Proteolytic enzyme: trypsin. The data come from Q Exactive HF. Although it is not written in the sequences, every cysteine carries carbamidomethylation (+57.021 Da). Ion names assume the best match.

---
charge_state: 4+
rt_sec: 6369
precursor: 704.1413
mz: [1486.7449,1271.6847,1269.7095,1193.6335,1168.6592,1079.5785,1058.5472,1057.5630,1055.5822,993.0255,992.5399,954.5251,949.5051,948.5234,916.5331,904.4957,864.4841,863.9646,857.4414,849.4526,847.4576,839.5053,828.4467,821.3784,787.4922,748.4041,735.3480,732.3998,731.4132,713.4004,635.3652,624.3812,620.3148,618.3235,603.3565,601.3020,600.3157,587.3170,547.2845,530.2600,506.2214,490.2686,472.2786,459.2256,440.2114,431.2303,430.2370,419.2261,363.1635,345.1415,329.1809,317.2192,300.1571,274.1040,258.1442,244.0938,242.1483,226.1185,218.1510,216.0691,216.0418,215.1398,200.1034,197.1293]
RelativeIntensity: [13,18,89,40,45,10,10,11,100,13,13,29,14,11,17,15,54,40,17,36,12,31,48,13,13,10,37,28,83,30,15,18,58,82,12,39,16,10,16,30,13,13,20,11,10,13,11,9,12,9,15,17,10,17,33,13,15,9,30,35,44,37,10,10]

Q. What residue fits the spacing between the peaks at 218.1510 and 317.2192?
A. Subtraction gives 99.0682, which matches the residue mass of valine (V) (99.0684).

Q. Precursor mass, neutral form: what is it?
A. Take the m/z, subtract 1.00728, multiply what remains by 4, and you get 2812.536 Da.

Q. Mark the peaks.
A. [(197.1293, "internal-TI-H2O"), (200.1034, "b2"), (215.1398, "internal-TI"), (218.1510, "y2"), (242.1483, "internal-GLA"), (244.0938, "internal-AGD"), (258.1442, "internal-SGL"), (274.1040, "internal-GDT"), (317.2192, "y3"), (329.1809, "internal-SGLA"), (345.1415, "internal-AGDT"), (363.1635, "b3"), (419.2261, "internal-AYIA"), (459.2256, "b4-NH3"), (530.2600, "b5-NH3"), (547.2845, "b5"), (600.3157, "b6-H2O"), (601.3020, "b6-NH3"), (618.3235, "b6"), (624.3812, "y6"), (635.3652, "y12(2+)"), (713.4004, "b7-H2O"), (731.4132, "b7"), (828.4467, "y16(2+)"), (839.5053, "y8"), (863.9646, "y17(2+)"), (954.5251, "y9"), (992.5399, "y20(2+)"), (1055.5822, "y10"), (1168.6592, "y11"), (1269.7095, "y12")]

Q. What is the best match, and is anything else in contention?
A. QAYIAAIVSGLAGDTITITDSKGHIVAK, almost certain

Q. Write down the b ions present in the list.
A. b2, b3, b5, b6 and b7.

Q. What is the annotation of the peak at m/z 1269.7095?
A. It is y12 at m/z 1269.7095: the last 12 residues (TITDSKGHIVAK), charge 1+.

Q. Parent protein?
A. Carbohydrate-binding domain-containing protein (SMU_63c, Q8DWI5), residues 509 to 536.

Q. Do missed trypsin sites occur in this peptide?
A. 1 found, after K22.